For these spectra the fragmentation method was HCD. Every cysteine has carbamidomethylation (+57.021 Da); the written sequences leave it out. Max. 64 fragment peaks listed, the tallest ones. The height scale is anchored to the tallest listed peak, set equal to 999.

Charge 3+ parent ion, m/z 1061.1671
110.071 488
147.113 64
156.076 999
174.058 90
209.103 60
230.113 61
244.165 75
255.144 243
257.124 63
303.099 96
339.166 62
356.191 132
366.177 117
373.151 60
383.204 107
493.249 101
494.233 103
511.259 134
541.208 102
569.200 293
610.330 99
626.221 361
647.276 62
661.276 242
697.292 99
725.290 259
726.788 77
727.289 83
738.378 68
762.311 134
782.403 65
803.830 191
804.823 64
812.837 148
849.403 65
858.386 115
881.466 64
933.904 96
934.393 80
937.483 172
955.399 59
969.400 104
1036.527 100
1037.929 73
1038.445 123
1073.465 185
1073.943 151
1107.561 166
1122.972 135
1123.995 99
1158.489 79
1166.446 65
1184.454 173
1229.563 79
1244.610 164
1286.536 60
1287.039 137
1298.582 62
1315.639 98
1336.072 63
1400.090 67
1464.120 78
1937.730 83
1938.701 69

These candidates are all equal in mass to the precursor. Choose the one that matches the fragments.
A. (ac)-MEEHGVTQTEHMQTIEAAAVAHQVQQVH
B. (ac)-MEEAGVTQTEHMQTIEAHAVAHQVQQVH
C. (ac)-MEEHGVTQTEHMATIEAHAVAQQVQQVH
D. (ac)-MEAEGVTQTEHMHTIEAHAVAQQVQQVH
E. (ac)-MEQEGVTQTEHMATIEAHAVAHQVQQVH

(C)
The b and y ion matches total 13 for A, 8 for B, 17 for C, 13 for D and 8 for E.

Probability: 99%
Marked peaks: 156.08 [y_1 +H] | 255.14 [y_2 +V] | 383.20 [y_3 +Q] | 511.26 [y_4 +Q] | 610.33 [y_5 +V] | 937.48 [y_8 +AQQ] | 174.06 [b_1 +(ac)-M] | 303.10 [b_2 +E] | 569.20 [b_4 +EH] | 626.22 [b_5 +G] | 725.29 [b_6 +V] | 661.28 [b_11++] | 726.79 [b_12++ +M] | 762.31 [b_13++ +A] | 812.84 [b_14++ +T] | 933.90 [b_16++ +IE] | 1073.47 [b_19++ +AHA] | 366.18 [y_3-NH3] | 493.25 [y_4-H2O] | 494.23 [y_4-NH3] | 803.83 [b_14-H2O++] | 541.21 [a_4] | 697.29 [a_6] | 209.10 [internal-AH] | 230.11 [internal-TQ] | 257.12 [internal-QQ] | 356.19 [internal-QQV] | 110.07 [immonium H] | 727.29 [b_12++ M+1]